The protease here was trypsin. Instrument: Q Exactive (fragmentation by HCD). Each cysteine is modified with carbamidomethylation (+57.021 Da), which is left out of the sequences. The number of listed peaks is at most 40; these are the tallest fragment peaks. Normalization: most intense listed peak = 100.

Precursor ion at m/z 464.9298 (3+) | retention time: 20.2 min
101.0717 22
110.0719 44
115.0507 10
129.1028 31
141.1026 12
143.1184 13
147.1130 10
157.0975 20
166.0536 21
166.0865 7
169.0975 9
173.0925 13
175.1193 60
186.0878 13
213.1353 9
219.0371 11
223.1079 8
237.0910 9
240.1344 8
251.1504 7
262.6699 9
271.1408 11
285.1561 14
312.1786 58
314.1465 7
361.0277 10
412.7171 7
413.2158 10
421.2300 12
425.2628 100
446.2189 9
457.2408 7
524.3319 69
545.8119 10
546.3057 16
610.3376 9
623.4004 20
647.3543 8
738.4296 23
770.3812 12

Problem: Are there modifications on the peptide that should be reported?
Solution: Yes, the following: a diglycine remnant of ubiquitin on K5.

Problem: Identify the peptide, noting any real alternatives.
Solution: VGQQK[GG]DVVIHR (99%)

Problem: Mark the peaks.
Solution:
y1 175.1193
y2 312.1786
y3 425.2628
y3^2+ 213.1353
y4 524.3319
y4^2+ 262.6699
y5 623.4004
y6 738.4296
y10^2+ 647.3543
b2 157.0975
b3 285.1561
b4 413.2158
b6 770.3812
y8-H2O^2+ 545.8119
y8-NH3^2+ 546.3057
y9-NH3^2+ 610.3376
a2 129.1028
int GQ 186.0878
int IH 251.1504
int GQQ 314.1465
int K[GG]DV 457.2408
Imm-Q 101.0717
Imm-H 110.0719